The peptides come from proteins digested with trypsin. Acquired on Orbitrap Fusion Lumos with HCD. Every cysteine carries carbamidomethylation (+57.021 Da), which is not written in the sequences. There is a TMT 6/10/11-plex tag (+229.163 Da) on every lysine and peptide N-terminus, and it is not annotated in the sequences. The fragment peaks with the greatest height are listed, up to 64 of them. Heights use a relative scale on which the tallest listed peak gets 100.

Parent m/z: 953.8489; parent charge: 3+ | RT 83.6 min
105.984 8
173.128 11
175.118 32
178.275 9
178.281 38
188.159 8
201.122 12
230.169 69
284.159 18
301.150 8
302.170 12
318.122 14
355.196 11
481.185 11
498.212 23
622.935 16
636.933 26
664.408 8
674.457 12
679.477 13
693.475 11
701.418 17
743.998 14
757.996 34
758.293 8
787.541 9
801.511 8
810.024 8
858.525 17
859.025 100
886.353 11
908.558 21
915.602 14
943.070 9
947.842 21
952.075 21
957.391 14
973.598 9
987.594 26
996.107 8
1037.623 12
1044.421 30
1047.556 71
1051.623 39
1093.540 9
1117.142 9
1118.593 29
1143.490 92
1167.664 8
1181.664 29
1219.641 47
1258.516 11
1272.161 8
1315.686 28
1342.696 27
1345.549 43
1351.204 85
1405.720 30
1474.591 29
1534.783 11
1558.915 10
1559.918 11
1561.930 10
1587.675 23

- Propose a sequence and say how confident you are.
  SKIQKLESDVSAQMEYCR [confident, 99%]

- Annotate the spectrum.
  y1 175.118, y3 498.212, y5 758.293, y6 886.353, y7 957.391, y8 1044.421, y9 1143.490, y10 1258.516, y11 1345.549, y12 1474.591, y13 1587.675, y16++ 1093.540, y17++ 1272.161, b2 674.457, b3 787.541, b4 915.602, b5++ 636.933, b6++ 693.475, b7++ 757.996, b8++ 801.511, b9++ 859.025, b10++ 908.558, b11++ 952.075, b12++ 987.594, b13++ 1051.623, b14++ 1117.142, b15++ 1181.664, y2-NH3 318.122, y3-NH3 481.185, b11-H2O++ 943.070, precursor-H2O+++ 947.842, tag ion 230.169